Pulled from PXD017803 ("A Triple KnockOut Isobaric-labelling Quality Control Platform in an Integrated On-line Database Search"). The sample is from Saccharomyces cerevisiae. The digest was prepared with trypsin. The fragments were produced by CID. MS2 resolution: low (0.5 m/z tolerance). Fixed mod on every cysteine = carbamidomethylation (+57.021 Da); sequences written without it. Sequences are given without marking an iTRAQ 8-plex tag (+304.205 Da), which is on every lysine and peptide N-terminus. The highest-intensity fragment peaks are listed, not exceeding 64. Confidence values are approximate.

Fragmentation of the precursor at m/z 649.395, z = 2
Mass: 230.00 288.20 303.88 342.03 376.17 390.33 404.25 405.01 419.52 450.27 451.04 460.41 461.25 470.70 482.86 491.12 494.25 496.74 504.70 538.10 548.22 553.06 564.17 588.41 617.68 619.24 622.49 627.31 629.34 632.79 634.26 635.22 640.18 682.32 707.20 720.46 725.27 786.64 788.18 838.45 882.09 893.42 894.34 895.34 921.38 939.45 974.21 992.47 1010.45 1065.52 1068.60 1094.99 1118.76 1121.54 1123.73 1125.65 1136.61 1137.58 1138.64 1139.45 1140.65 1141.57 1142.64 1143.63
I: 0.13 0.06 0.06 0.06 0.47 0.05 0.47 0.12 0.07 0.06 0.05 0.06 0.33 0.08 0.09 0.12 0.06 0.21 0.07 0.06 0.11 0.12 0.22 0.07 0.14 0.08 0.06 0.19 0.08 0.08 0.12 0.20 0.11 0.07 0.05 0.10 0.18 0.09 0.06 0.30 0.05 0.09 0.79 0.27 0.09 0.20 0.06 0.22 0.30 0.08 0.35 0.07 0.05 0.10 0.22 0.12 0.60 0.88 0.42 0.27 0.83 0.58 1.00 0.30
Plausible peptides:
1) VSSFLTALR (prob. 99%)
Molecular formula: C52[13C]7H100N15[15N]O16
Calculated monoisotopic mass: 1296.7708 Da
Intensity explained: 31%
Protein match: Anthranilate phosphoribosyltransferase (TRP4, P07285)
Location: 53-61
Residues the ladder does not order: none
Ions assigned: 288.20 [y2] | 720.46 [y6] | 894.34 [y8] | 404.25 [b1] | 491.12 [b2] | 725.27 [b4] | 838.45 [b5] | 939.45 [b6] | 1010.45 [b7] | 1123.73 [b8] | 342.03 [y3-NH3] | 707.20 [b4-H2O] | 921.38 [b6-H2O] | 992.47 [b7-H2O] | 376.17 [a1] | 640.18 [prec-H2O++] | 895.34 [y8 M+1]